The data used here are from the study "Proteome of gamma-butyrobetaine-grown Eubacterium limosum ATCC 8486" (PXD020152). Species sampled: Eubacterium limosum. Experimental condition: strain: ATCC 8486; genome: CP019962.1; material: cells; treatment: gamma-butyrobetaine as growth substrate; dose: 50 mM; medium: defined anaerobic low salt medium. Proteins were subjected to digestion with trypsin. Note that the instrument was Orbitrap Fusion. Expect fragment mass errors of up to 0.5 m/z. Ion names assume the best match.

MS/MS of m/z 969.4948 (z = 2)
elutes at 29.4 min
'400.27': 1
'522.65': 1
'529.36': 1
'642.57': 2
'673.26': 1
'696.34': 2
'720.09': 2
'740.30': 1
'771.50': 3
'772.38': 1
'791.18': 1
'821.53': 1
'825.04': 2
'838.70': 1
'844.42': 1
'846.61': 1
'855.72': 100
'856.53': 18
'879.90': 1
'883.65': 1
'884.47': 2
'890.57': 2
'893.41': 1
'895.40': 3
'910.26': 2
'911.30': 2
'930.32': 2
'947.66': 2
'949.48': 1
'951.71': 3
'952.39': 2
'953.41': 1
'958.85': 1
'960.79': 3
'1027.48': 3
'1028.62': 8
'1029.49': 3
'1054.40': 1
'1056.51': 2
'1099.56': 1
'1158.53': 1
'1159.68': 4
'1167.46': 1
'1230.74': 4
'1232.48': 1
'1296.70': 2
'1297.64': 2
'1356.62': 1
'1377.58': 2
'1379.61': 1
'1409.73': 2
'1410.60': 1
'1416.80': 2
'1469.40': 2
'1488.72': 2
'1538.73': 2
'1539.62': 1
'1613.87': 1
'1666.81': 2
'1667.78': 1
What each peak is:
y_5	642.57
y_6	771.50
y_7	884.47
y_15 2+	855.72
b_14	1538.73
parent-H2O 2+	960.79
y_6 isotope	772.38
b_14 isotope	1539.62
Suggested sequence: DIPPVTDTQSLEIEQPR
How sure: 99%
Mods: none
Molecular formula: C83H136N22O31
Calculated mass: 1936.9742 Da
Precursor error: +0.4 ppm
Share of listed intensity explained: 51%
Backbone bonds with an ion: 5 of 16
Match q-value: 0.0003
Precursor neutral mass: 1936.975 Da